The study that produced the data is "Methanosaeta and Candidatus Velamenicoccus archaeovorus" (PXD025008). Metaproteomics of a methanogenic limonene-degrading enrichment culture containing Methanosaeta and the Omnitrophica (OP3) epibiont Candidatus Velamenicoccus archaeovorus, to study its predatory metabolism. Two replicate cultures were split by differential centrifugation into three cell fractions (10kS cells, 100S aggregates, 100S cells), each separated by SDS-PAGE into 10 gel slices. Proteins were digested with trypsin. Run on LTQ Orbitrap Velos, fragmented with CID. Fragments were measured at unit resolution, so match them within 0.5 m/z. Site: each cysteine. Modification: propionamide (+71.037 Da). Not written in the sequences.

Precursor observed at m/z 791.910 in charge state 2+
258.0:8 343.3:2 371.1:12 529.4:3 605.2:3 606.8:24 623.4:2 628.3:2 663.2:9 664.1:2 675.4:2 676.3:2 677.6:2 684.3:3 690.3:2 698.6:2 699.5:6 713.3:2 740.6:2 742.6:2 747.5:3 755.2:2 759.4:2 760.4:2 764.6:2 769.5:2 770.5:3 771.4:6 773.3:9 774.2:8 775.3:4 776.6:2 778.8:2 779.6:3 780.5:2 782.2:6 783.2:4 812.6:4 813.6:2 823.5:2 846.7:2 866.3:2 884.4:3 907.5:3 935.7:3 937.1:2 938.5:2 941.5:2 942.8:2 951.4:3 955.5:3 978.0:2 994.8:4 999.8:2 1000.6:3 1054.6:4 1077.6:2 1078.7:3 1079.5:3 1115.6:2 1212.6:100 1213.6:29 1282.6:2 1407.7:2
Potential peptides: {"DAAIPDGMIAVDIGPK": "99%"}
Chemical formula: C69H115N17O23S
Theoretical neutral mass: 1581.8072 Da
Intensity explained: 64%
Bond coverage: 8 of 15
Neutral mass: 1581.805 Da
Fragment matches: b3 (258.0) | a4 (343.3) | b4 (371.1) | y5 (529.4) | y12 2+ (606.8) | y13 2+ (663.2) | y7 (699.5) | b8 (771.4) | y8 (812.6) | y8 M+1 (813.6) | b9 (884.4) | b10 (955.5) | y10 (1000.6) | b11 (1054.6) | y12 (1212.6) | y12 M+1 (1213.6) | b13 (1282.6)